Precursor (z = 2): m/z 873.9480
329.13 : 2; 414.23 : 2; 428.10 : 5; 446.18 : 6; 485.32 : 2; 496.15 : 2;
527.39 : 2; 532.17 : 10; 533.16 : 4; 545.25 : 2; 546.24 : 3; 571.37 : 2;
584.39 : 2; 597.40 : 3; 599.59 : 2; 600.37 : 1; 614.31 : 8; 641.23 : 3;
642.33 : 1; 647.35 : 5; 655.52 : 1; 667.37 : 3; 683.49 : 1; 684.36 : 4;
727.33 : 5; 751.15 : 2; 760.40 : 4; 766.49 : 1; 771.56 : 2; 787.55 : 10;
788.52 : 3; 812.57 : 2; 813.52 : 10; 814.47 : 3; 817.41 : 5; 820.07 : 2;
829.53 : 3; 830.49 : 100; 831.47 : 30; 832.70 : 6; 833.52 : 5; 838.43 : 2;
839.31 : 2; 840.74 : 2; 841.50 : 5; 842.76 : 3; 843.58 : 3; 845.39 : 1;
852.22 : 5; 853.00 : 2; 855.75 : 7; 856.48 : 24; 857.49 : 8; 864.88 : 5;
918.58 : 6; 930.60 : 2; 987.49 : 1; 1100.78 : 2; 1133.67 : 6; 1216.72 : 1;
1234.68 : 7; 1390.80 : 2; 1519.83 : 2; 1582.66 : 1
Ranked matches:
#1 (+57.02)-GLEGVTSQTGLTGGDAVK, 60%
#2 GLE(+57.02)GVTSQTGLTGGDAVK, 5%
Too few site-determining ions to place the modification firmly.
Fragment assignments under the best match:
329.13 : 2 = unassigned; 414.23 : 2 = unassigned; 428.10 : 5 = unassigned; 446.18 : 6 = unassigned; 485.32 : 2 = a5+; 496.15 : 2 = unassigned;
527.39 : 2 = unassigned; 532.17 : 10 = unassigned; 533.16 : 4 = unassigned; 545.25 : 2 = unassigned; 546.24 : 3 = y6+; 571.37 : 2 = unassigned;
584.39 : 2 = unassigned; 597.40 : 3 = unassigned; 599.59 : 2 = unassigned; 600.37 : 1 = unassigned; 614.31 : 8 = b6+; 641.23 : 3 = unassigned;
642.33 : 1 = unassigned; 647.35 : 5 = y7+; 655.52 : 1 = unassigned; 667.37 : 3 = y14++; 683.49 : 1 = unassigned; 684.36 : 4 = b7-NH3+;
727.33 : 5 = unassigned; 751.15 : 2 = unassigned; 760.40 : 4 = y8+; 766.49 : 1 = unassigned; 771.56 : 2 = unassigned; 787.55 : 10 = unassigned;
788.52 : 3 = unassigned; 812.57 : 2 = unassigned; 813.52 : 10 = unassigned; 814.47 : 3 = unassigned; 817.41 : 5 = y9+; 820.07 : 2 = unassigned;
829.53 : 3 = b8+; 830.49 : 100 = unassigned; 831.47 : 30 = unassigned; 832.70 : 6 = unassigned; 833.52 : 5 = unassigned; 838.43 : 2 = unassigned;
839.31 : 2 = unassigned; 840.74 : 2 = unassigned; 841.50 : 5 = unassigned; 842.76 : 3 = unassigned; 843.58 : 3 = unassigned; 845.39 : 1 = unassigned;
852.22 : 5 = unassigned; 853.00 : 2 = unassigned; 855.75 : 7 = unassigned; 856.48 : 24 = unassigned; 857.49 : 8 = unassigned; 864.88 : 5 = prec-H2O++;
918.58 : 6 = y10+; 930.60 : 2 = unassigned; 987.49 : 1 = b10+; 1100.78 : 2 = unassigned; 1133.67 : 6 = y12+; 1216.72 : 1 = unassigned;
1234.68 : 7 = y13+; 1390.80 : 2 = unassigned; 1519.83 : 2 = y16+; 1582.66 : 1 = unassigned

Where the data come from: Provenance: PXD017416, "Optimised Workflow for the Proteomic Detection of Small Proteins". The sample was taken from Bacillus subtilis subsp. subtilis str. 168. Sample details: strain: 168 trp+; material: cells; extract: Lys-C digest; method: LTQ Orbitrap Elite, CID. The fragments were produced by CID. Expect fragment mass errors of up to 0.5 m/z.